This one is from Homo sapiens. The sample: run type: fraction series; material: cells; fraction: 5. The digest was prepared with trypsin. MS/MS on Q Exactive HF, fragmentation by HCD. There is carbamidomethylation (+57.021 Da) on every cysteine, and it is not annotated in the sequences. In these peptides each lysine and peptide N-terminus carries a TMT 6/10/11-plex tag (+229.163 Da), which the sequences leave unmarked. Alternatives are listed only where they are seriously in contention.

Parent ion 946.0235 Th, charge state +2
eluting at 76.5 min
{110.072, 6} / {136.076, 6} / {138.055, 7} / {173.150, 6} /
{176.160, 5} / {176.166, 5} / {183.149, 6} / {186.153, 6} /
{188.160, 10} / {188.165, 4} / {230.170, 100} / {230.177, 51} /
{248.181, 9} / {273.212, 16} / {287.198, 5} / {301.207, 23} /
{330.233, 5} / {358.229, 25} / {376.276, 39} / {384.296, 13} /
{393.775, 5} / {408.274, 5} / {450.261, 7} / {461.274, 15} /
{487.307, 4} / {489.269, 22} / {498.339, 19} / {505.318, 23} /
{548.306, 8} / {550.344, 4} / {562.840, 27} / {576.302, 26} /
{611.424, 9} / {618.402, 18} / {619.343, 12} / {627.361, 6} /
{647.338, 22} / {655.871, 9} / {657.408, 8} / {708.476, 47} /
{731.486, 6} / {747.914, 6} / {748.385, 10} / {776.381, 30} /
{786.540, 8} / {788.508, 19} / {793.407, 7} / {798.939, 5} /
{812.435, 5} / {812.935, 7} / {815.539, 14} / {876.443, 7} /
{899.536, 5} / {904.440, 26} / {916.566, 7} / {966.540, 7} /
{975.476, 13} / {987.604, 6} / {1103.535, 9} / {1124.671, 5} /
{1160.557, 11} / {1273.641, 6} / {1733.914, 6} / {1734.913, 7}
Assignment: AGMSAEQAQGLLEK (high, 99%)
Modifications: only the fixed ones
Theoretical neutral mass: 1890.0286 Da
Share of listed intensity explained: 59%
Protein match: Glutathione S-transferase kappa 1 (GSTK1, Q9Y2Q3)
Order not fixed by the main ion series: none
Fragment ions:
- 230.17: tag ion
- 273.21: a1
- 301.21: b1
- 330.23: a2
- 358.23: b2
- 376.28: y1
- 461.27: a3
- 487.31: y2-H2O
- 489.27: b3
- 505.32: y2
- 548.31: a4
- 576.30: b4
- 618.40: y3
- 619.34: a5
- 647.34: b5
- 731.49: y4
- 748.39: a6
- 776.38: b6
- 788.51: y5
- 876.44: a7
- 899.54: y6-NH3
- 904.44: b7
- 916.57: y6
- 975.48: b8
- 987.60: y7
- 1103.54: b9
- 1160.56: b10
- 1273.64: b11